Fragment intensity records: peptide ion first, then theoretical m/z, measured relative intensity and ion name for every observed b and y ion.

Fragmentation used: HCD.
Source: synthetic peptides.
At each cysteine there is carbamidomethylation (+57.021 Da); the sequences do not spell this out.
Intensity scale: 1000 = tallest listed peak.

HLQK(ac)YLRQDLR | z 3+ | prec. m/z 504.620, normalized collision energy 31
175.119=110 y1
251.150=310 b2
288.203=1000 y2
379.209=10 b3
403.230=10 y3
482.272=20 y7++
491.285=30 b7++
531.289=30 y4
549.314=50 b4
567.325=70 y8++
612.828=760 b9++
631.354=640 y9++
669.370=10 b10++
687.896=680 y10++
712.378=30 b5
825.462=10 b6

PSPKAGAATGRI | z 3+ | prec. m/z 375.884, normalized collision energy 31
132.102=20 y1
185.092=360 b2
241.142=40 b5++
259.158=20 y5++
269.653=20 b6++
305.171=40 b7++
345.224=210 y3
410.240=20 b4
422.754=410 y9++
446.272=480 y4
471.280=510 y10++
481.277=20 b5
514.796=320 y11++
517.309=360 y5
538.298=30 b6
588.346=130 y6
609.336=30 b7
645.368=570 y7
716.405=1000 y8
844.500=190 y9

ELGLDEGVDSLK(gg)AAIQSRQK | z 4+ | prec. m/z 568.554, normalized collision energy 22
243.134=40 b2
381.891=30 y9+++
448.597=30 y11+++
451.264=30 y8++
486.939=50 y12+++
519.962=20 y13+++
538.969=130 y14+++
572.333=20 y9++
581.983=120 y15+++
620.325=1000 y16+++
628.875=10 y10++
658.020=90 y17+++
672.391=20 y11++
677.027=600 y18+++
714.722=20 y19+++
729.905=120 y12++
779.439=20 y13++
807.950=100 y14++
872.471=20 y15++
929.984=50 y16++

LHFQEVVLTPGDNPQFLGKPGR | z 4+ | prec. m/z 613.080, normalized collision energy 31
175.119=30 y1
232.140=10 y2
251.150=100 b2
328.164=20 b5++
329.193=230 y3
377.698=50 b6++
387.735=10 y7++
398.219=40 b3
427.232=60 b7++
457.288=20 y4
461.577=290 y13+++
483.774=20 b8++
495.260=40 y14+++
500.290=100 y9++
514.310=180 y5
526.277=40 b4
534.298=50 b9++
557.312=90 y10++
614.825=40 y11++
627.394=100 y6
643.336=120 y12++
655.320=180 b5
691.862=1000 y13++
742.386=170 y14++
754.388=300 b6
798.928=30 y15++
853.457=340 b7
902.521=20 y8
966.541=80 b8
999.573=140 y9
1067.588=30 b9
1113.616=20 y10
1285.665=20 y12
1382.718=10 y13

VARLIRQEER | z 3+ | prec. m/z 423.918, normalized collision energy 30
175.119=750 y1
304.162=1000 y2
355.245=500 b6++
415.728=250 y6++
472.270=500 y7++
483.796=1000 b8++
548.317=750 b9++
561.263=250 y4